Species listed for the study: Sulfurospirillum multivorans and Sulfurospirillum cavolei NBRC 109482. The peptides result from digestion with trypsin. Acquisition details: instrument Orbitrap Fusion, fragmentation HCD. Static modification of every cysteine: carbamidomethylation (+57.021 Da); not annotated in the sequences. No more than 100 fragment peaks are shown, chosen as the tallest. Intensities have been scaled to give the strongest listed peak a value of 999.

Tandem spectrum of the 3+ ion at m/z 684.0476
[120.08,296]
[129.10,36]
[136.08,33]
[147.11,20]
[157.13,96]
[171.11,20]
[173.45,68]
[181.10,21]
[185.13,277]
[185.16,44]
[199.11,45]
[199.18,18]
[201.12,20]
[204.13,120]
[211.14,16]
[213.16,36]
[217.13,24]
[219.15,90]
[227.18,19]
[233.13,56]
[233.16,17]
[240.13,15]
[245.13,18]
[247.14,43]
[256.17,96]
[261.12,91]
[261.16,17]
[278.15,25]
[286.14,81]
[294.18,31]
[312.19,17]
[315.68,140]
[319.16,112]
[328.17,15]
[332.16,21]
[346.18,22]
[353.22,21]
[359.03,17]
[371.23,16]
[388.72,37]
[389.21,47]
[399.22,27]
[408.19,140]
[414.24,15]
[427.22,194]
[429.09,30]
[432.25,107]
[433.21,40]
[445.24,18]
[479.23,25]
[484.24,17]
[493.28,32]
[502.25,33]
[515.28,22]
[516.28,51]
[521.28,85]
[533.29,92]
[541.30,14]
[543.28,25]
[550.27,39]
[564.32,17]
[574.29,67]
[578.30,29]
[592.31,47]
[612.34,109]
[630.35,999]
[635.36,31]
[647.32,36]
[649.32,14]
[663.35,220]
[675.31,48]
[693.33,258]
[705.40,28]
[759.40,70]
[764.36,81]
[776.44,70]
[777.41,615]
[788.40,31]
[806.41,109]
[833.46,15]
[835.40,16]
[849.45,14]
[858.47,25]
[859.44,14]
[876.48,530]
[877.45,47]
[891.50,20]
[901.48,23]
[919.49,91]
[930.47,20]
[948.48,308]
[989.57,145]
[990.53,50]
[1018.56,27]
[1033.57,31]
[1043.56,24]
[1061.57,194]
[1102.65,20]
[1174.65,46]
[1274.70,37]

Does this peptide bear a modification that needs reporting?
No, none to report.

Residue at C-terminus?
Lysine [K].

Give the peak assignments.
{"147.11": "y1 +K", "204.13": "y2 +G", "319.16": "y3 +D", "432.25": "y4 +L", "533.29": "y5 +T", "630.35": "y6 +P", "315.68": "y6++", "777.41": "y7 +F", "389.21": "y7++", "876.48": "y8 +V", "989.57": "y9 +I", "1102.65": "y10 +L", "1274.70": "y12 +GD", "185.13": "b2 +IA", "256.17": "b3 +A", "353.22": "b4 +P", "516.28": "b5 +Y", "663.35": "b6 +F", "776.44": "b7 +L", "833.46": "b8 +G", "948.48": "b9 +D", "1061.57": "b10 +L", "1174.65": "b11 +I", "129.10": "y1-H2O", "414.24": "y4-H2O", "515.28": "y5-H2O", "612.34": "y6-H2O", "759.40": "y7-H2O", "858.47": "y8-H2O", "930.47": "b9-H2O", "1043.56": "b10-H2O", "157.13": "a2", "635.36": "a6", "1033.57": "a10", "171.11": "LG internal", "181.10": "PT-H2O internal", "185.16": "IV-CO internal", "199.11": "PT internal", "199.18": "LI-CO internal", "213.16": "IV internal", "217.13": "FP-CO internal", "219.15": "VF-CO internal", "227.18": "LI internal", "233.13": "PY-CO internal", "233.16": "FL-CO internal", "240.13": "AAP internal", "245.13": "FP internal", "247.14": "VF internal", "261.12": "PY internal", "261.16": "FL internal", "286.14": "LGD internal", "294.18": "PTL-H2O internal", "312.19": "PTL internal", "328.17": "FPT-H2O internal", "332.16": "APY internal", "346.18": "FPT internal", "399.22": "LGDL internal", "408.19": "PYF internal", "427.22": "PTLD internal", "433.21": "FLGD internal", "445.24": "VFPT internal", "479.23": "APYF internal", "484.24": "PTLDG internal", "521.28": "PYFL internal", "578.30": "PYFLG internal", "693.33": "PYFLGD internal", "120.08": "immonium F", "136.08": "immonium Y"}

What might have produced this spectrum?
IAAPYFLGDLIVFPTLDGK
Assignment confidence: 99%

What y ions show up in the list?
y1, y2, y3, y4, y5, y6, y7, y8, y9, y10 and y12.

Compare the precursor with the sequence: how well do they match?
Taking 684.0468 as the calculated m/z, the error equals +1.1 ppm.

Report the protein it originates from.
Plasminogen-binding protein (CFH80_03620, A0A2D3W8E8, Sulfurospirillum cavolei), residues 159 to 177; the same sequence is also encoded elsewhere (other genes: 1).